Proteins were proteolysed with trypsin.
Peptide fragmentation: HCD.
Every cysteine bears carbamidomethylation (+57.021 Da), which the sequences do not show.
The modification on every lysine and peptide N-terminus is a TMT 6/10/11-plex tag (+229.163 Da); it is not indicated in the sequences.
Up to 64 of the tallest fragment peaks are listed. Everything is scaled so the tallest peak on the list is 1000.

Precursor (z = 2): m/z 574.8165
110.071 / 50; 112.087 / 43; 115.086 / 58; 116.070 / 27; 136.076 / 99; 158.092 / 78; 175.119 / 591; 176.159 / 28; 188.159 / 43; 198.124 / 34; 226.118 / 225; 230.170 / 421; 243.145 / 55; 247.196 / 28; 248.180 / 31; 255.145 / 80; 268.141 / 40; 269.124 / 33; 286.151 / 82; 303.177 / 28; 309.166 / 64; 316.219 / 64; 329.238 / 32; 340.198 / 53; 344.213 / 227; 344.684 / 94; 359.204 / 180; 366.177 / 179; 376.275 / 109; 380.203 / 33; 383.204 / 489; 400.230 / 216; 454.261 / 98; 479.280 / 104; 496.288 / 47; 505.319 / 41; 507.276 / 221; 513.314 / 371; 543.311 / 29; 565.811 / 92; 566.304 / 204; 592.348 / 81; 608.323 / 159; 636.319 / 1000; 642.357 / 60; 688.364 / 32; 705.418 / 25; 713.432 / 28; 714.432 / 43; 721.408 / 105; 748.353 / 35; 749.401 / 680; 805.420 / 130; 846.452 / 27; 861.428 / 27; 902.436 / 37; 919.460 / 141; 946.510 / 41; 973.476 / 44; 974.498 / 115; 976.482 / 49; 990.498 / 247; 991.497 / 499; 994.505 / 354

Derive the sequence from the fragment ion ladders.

The precursor at m/z 574.8165, charge 2+, has a neutral mass of 1147.618 Da.

y ions: C-terminus first, starting mass water plus a proton (19.018):
y1 175.119: +156.101 = R
y2 303.177: +128.058 = Q
y3 400.230: +97.053 = P
y4 513.314: +113.084 = L/I
y5 642.357: +129.043 = E
y6 805.420: +163.063 = Y
Gap from the last y ion to MH+: 343.21 = N with the terminal +229.16

Starting from a proton (1.007), the b series reads from the N-terminus:
b1 344.213: +343.206 = N with the terminal +229.16
b2 507.276: +163.063 = Y
b3 636.319: +129.043 = E
b4 749.401: +113.082 = L/I
b5 846.452: +97.051 = P
MH+ - H2O - last b ion: 284.16 = a mass that would fit Q + R

Sequence matched: NYELPQR (theoretical mass 1147.619 Da). The masses do not tell L from I, so that choice is not read from the ladders.

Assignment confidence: almost certain
Identified fragments:
b(3) 636.319
b(4) 749.401
y(1) 175.119
y(3)-NH3 383.204
tag ion 230.170
y(4) 513.314
b(1) 344.213
PQ internal 226.118
b(2) 507.276
y(3) 400.230
precursor-NH3++ 566.304
a(3) 608.323
y(6) 805.420
a(4) 721.408
a(2) 479.280
immonium Y 136.076
precursor-H2O++ 565.811
y(2)-NH3 286.151
y(1)-NH3 158.092
a(1) 316.219
y(5) 642.357
y(4)-NH3 496.288
immonium R-NH3 112.087
PQ-CO internal 198.124
y(2) 303.177
b(5) 846.452